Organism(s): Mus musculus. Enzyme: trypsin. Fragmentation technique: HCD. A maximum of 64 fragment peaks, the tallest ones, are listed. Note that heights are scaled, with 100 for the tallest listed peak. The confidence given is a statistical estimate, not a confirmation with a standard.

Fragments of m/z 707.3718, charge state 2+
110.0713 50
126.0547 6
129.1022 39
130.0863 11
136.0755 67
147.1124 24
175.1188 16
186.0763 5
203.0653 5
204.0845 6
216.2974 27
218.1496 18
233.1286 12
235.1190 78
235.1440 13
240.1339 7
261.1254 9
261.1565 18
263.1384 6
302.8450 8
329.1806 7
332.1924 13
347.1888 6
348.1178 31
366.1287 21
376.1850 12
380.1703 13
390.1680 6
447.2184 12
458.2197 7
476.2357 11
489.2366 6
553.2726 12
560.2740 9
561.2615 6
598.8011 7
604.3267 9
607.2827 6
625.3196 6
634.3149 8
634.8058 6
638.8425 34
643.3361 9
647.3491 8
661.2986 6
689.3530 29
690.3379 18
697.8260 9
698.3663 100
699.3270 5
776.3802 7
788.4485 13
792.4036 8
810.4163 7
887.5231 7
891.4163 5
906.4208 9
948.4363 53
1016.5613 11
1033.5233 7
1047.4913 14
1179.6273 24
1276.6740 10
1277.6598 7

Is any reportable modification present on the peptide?
None.

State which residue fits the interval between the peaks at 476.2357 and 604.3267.
The residue matching the gap of 128.0910 is lysine (K), residue mass 128.0950.

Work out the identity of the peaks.
y1 at 147.1124, y2 at 218.1496, y3 at 347.1888, y4 at 476.2357, y5 at 604.3267, y7 at 788.4485, y8 at 887.5231, y9 at 1016.5613, y10 at 1179.6273, y11 at 1276.6740, y11^2+ at 638.8425, b2 at 235.1190, b7 at 810.4163, b10^2+ at 598.8011, b11^2+ at 634.3149, y1-18 at 129.1022, y1-17 at 130.0863, y3-18 at 329.1806, y4-18 at 458.2197, b3-18 at 380.1703, b7-18 at 792.4036, b11-18^2+ at 625.3196, precursor-18^2+ at 698.3663, PY-28 internal at 233.1286, PY internal at 261.1254, PYE internal at 390.1680, PYEV internal at 489.2366, PYEVA internal at 560.2740, immonium H at 110.0713, immonium Y at 136.0755

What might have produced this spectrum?
HPYEVAIKEEAK (prob. 0.99)